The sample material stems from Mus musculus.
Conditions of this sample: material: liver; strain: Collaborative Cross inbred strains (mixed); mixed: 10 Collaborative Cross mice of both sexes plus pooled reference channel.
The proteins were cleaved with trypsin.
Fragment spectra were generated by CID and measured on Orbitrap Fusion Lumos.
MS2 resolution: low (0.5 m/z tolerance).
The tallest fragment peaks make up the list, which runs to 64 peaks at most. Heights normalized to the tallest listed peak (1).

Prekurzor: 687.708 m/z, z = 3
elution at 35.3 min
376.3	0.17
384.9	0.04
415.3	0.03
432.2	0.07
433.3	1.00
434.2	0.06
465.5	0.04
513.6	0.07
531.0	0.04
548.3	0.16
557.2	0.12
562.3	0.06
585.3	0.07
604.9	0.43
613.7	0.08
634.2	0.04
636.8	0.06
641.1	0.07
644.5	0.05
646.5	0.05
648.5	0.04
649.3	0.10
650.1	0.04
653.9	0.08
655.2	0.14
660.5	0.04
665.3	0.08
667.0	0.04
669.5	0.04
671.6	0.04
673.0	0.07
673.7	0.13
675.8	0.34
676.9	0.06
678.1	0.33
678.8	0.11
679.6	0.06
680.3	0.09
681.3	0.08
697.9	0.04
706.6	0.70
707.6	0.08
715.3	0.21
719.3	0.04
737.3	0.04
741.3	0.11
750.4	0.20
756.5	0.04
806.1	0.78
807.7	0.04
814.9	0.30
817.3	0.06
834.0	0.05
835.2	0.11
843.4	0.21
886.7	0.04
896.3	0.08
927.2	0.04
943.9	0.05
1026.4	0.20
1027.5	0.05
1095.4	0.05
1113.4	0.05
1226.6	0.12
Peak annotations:
376.3  y1
433.3  y2
562.3  y3
649.3  y4
835.2  y6
673.7  y11(2+)
644.5  b4
715.3  b5
1026.4  b8
1113.4  b9
1226.6  b10
613.7  b10(2+)
678.1  b11(2+)
750.4  b13(2+)
814.9  b14(2+)
843.4  b15(2+)
415.3  y2-H2O
817.3  y6-H2O
548.3  b9-H2O(2+)
604.9  b10-H2O(2+)
741.3  b13-H2O(2+)
806.1  b14-H2O(2+)
557.2  b3 or b9(2+)
665.3  y11-NH3(2+) or y11-H2O(2+)
706.6  b12(2+) or y5
434.2  y2 M+1
1027.5  b8 M+1
Peptide: [TMT6plex]-VEVSAPDVSIEGSEGK[TMT6plex]
Confidence in the match: 0.99
Monoisotopic mass: 2060.1043 Da | Share of listed intensity explained: 71% | Backbone bonds with an ion: 10 of 15 | Organism: Mus musculus | Precursor neutral mass: 2060.102 Da